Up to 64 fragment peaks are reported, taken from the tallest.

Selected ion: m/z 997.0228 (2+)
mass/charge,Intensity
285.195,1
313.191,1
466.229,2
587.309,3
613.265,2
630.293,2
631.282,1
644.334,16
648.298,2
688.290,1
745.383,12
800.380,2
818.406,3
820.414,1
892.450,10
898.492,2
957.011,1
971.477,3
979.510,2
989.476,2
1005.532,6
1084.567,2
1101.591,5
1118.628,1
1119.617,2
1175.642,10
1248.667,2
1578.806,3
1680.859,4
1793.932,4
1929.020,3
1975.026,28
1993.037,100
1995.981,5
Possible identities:
1. QALTSM[+15.9949]GLGLLFTGPDLSR | 99%
Modifications: oxidation on M6
Calculated mass: 1992.0350 Da
Precursor error: -2.0 ppm
Share of listed intensity explained: 78%
Labelled peaks: p = 1993.037; y6 = 644.334; y7 = 745.383; y8 = 892.450; y11 = 1175.642; y9 = 1005.532; b11 = 1101.591; y17 = 1793.932; y16 = 1680.859; y5 = 587.309; b8 = 818.406; b10-NH3 = 971.477; b12 = 1248.667; b6 = 648.298; b11-NH3 = 1084.567; b6-H2O = 630.293; b7-NH3 = 688.290; b3 = 313.191; a3 = 285.195; y10 = 1118.628; b6-NH3 = 631.282

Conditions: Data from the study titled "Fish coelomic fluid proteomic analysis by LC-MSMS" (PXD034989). The peptides result from digestion with trypsin. The mass spectrometer used for acquisition was timsTOF Pro.